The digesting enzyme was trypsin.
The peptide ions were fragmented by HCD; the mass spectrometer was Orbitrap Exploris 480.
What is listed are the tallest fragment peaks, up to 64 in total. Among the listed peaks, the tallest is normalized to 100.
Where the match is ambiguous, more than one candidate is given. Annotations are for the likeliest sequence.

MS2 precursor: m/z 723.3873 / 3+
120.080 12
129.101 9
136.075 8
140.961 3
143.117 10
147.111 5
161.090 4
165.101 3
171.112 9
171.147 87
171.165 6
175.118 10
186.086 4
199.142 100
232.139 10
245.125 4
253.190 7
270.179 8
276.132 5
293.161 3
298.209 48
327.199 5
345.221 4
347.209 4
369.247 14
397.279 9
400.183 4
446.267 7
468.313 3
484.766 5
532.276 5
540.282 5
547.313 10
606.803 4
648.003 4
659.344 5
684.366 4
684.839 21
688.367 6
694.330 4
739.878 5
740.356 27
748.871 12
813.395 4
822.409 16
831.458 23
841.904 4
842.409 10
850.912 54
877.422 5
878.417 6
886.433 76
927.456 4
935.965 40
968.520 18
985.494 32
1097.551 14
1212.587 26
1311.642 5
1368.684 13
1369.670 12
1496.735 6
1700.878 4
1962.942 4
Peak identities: {"175.118": "y1 +R", "232.139": "y2 +G", "345.221": "y3 +L", "446.267": "y4 +T", "547.313": "y5 +T", "831.458": "y8 +GNI", "968.520": "y9 +H", "484.766": "y9^2", "1097.551": "y10 +E", "1212.587": "y11 +D", "606.803": "y11^2", "1311.642": "y12 +V", "1368.684": "y13 +G", "684.839": "y13^2", "1496.735": "y14 +Q", "748.871": "y14^2", "822.409": "y15^2 +F", "850.912": "y16^2 +G", "886.433": "y17^2 +A", "935.965": "y18^2 +V", "985.494": "y19^2 +V", "199.142": "b2 +VV", "298.209": "b3 +V", "397.279": "b4 +V", "468.313": "b5 +A", "540.282": "y10-H2O^2", "740.356": "y14-NH3^2", "813.395": "y15-H2O^2", "841.904": "y16-H2O^2", "842.409": "y16-NH3^2", "877.422": "y17-H2O^2", "927.456": "y18-NH3^2", "171.147": "a2", "143.117": "internal VA-CO", "171.112": "internal VA", "186.086": "internal QG", "270.179": "internal VVA", "276.132": "internal FQ", "327.199": "internal VVAG", "369.247": "internal VVVA", "120.080": "imm F"}
Peptide candidates:
#1 VVVVAGFQGVDEHGNITTLGR | firm
Modifications: none
Matched intensity: 87%
Bonds covered: 17 of 20
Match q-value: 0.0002
Order not fixed by the main ion series: G14-I16